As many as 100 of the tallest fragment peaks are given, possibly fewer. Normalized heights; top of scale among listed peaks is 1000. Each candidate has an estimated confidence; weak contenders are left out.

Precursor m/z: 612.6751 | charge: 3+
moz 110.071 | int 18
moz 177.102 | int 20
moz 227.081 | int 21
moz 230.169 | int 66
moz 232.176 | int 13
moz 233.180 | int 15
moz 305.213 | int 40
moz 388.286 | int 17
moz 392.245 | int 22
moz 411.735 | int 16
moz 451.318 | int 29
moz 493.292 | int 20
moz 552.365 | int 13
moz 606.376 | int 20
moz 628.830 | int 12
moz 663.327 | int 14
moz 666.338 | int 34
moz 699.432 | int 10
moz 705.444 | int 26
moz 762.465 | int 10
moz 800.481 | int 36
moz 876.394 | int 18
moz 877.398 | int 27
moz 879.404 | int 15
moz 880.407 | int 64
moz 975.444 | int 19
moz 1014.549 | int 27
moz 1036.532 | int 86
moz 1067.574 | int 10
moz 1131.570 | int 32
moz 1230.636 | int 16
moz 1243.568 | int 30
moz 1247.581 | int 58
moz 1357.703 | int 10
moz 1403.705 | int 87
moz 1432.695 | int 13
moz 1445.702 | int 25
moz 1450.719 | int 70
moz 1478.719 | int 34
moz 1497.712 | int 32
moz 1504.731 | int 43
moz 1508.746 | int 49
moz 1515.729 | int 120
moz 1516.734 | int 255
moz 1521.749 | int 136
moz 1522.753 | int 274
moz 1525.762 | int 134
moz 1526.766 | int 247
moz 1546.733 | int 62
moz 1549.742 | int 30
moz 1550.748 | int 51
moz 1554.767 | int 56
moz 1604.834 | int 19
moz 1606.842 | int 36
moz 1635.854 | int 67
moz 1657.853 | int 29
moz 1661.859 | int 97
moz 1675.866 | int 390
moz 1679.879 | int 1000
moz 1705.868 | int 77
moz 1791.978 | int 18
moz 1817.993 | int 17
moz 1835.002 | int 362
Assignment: (tmtpro)-STLVGHDTFTK(tmtpro) + a sodium ion in place of a proton (+21.982 Da) (site open)
Confidence: tentative
Peak assignments: 110.071: imm. H, 305.213: tag ion, 392.245: b1, 451.318: y1, 493.292: b2, 552.365: y2, 606.376: b3, 699.432: y3, 705.444: b4, 762.465: b5, 800.481: y4, 1036.532: b7, 1131.570: y7, 1230.636: y8

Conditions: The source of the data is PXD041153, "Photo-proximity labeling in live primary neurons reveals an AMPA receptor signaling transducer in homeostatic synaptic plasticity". The sample is from Rattus norvegicus. Conditions of this sample: material: primary neurons. Protease used: trypsin. The spectra were recorded on Orbitrap Exploris 480. The software merged each recognised isotope cluster into one peak at charge 1.